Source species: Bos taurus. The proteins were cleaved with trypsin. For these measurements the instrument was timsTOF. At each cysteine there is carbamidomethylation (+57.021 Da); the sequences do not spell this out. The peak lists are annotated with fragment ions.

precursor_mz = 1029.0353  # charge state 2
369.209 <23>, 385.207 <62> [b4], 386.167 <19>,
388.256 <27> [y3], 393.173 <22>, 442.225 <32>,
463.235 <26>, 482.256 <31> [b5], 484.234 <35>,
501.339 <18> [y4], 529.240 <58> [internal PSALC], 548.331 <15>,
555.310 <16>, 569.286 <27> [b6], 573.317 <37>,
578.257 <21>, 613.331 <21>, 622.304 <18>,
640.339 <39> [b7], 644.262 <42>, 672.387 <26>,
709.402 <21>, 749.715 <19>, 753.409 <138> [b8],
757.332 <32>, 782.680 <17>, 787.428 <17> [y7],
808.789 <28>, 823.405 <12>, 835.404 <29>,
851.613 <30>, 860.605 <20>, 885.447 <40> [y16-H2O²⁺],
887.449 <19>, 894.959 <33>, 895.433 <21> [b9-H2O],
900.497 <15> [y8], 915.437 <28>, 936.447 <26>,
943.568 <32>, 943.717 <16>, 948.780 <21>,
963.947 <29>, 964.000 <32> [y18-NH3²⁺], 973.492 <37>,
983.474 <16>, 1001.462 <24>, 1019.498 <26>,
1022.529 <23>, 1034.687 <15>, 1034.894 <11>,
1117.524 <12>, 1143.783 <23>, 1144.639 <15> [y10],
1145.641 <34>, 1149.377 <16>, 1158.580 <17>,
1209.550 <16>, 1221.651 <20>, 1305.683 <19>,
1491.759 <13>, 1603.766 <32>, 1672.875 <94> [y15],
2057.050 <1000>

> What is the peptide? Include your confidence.
LGVDPSALCPFLDGNILQK (99%)

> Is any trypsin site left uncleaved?
It has none.

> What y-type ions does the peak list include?
y3, y4, y7, y8, y10 and y15.